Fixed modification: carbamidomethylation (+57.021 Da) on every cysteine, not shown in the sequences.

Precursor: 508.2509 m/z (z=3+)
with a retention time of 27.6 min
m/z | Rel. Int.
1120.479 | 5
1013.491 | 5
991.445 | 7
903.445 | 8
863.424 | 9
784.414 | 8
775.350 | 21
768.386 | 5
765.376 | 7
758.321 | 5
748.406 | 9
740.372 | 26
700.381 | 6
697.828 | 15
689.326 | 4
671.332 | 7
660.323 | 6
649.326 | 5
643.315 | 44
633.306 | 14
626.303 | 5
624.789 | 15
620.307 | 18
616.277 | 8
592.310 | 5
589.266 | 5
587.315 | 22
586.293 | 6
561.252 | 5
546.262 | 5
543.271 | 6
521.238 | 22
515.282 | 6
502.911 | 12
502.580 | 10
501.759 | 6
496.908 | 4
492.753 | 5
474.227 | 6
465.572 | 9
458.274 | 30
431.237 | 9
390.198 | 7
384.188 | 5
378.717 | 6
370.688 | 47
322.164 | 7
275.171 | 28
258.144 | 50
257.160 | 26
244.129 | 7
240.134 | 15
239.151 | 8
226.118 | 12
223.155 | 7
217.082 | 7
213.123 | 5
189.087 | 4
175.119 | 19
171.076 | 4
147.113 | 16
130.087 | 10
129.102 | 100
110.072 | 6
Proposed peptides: {"KESESVDKVMDQK": "99%"}
Modifications: none
Formula: C62H107N17O25S
Calculated mass: 1521.7345 Da
From protein: Heterogeneous nuclear ribonucleoprotein D0 (HNRNPD, Q14103)
Species: Homo sapiens
Ion assignments: y(1) 147.113 | y(2) 275.171 | y(3) 390.198 | y(4) 521.238 | y(5) 620.307 | y(6) 748.406 | y(7) 863.424 | y(11)^2+ 633.306 | y(12)^2+ 697.828 | b(2) 258.144 | b(4) 474.227 | b(5) 561.252 | b(6) 660.323 | b(7) 775.350 | b(8) 903.445 | b(9)^2+ 501.759 | b(11)^2+ 624.789 | y(1)-H2O 129.102 | y(1)-NH3 130.087 | y(2)-H2O 257.160 | y(12)-NH3^2+ 689.326 | b(2)-H2O 240.134 | b(7)-NH3 758.321 | b(9)-H2O^2+ 492.753 | b(11)-NH3^2+ 616.277 | prec-NH3^3+ 502.580 | prec-NH3^3+ isotope 502.911

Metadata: Origin (species): Homo sapiens. Sample conditions: material: lung tissue; clinical group: lung adenocarcinoma tumor; method: nanoLC-MS/MS, Q Exactive Plus, data-dependent, label-free. Fragment ions were generated by HCD.